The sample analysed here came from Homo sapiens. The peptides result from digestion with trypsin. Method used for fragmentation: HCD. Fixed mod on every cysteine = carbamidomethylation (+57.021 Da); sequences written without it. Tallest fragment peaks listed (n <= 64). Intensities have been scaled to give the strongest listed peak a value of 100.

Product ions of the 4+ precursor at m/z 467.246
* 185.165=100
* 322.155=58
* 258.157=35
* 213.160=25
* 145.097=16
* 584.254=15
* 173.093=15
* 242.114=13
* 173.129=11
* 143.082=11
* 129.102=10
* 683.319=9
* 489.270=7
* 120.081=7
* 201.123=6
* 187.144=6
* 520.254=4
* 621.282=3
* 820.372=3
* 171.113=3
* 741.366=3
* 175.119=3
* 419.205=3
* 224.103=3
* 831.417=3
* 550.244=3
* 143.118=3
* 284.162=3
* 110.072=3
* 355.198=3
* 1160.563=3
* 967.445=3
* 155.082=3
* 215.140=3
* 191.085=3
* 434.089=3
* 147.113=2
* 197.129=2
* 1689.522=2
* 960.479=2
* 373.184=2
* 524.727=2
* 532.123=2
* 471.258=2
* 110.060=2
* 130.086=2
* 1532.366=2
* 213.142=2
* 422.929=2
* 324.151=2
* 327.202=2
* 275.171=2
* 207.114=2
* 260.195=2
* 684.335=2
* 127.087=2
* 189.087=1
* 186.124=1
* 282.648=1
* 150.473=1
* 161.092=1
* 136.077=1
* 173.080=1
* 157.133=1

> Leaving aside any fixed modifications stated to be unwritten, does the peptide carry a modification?
Yes. Modification list: oxidation on M15.

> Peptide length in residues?
Its length is 16 residues.

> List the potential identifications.
1) LVATSLEGKFHVFDM[Oxidation]R (almost certain, 99%)

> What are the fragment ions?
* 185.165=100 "a2"
* 322.155=58 "y2"
* 258.157=35 "y2-CH4SO"
* 213.160=25 "b2"
* 145.097=16 "int AT-CO"
* 584.254=15 "y4"
* 173.093=15 "int AT"
* 242.114=13 "?"
* 173.129=11 "int SL-CO"
* 143.082=11 "?"
* 129.102=10 "?"
* 683.319=9 "y5"
* 489.270=7 "?"
* 120.081=7 "imm. F"
* 201.123=6 "int SL"
* 187.144=6 "?"
* 520.254=4 "y4-CH4SO"
* 621.282=3 "?"
* 820.372=3 "y6"
* 171.113=3 "int VA"
* 741.366=3 "y12 2+"
* 175.119=3 "y1"
* 419.205=3 "?"
* 224.103=3 "?"
* 831.417=3 "?"
* 550.244=3 "?"
* 143.118=3 "int VA-CO"
* 284.162=3 "?"
* 110.072=3 "imm. H"
* 355.198=3 "?"
* 1160.563=3 "?"
* 967.445=3 "y7"
* 155.082=3 "int AT-H2O"
* 215.140=3 "?"
* 191.085=3 "?"
* 434.089=3 "?"
* 147.113=2 "?"
* 197.129=2 "?"
* 1689.522=2 "?"
* 960.479=2 "?"
* 373.184=2 "y3-CH4SO"
* 524.727=2 "?"
* 532.123=2 "?"
* 471.258=2 "?"
* 110.060=2 "?"
* 130.086=2 "?"
* 1532.366=2 "?"
* 213.142=2 "?"
* 422.929=2 "?"
* 324.151=2 "?"
* 327.202=2 "?"
* 275.171=2 "?"
* 207.114=2 "?"
* 260.195=2 "?"
* 684.335=2 "?"
* 127.087=2 "?"
* 189.087=1 "int TS"
* 186.124=1 "int GK"
* 282.648=1 "?"
* 150.473=1 "?"
* 161.092=1 "int TS-CO"
* 136.077=1 "?"
* 173.080=1 "?"
* 157.133=1 "?"

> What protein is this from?
Dynein axonemal assembly factor 10 (DNAAF10, Q96MX6), residues 227 to 242.

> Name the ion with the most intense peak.
Identity of m/z 185.165: a2 - the first 2 residues (LV), charge 1+, minus CO.

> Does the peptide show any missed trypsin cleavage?
Yes: after K9 (1 in all).

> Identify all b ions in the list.
b2.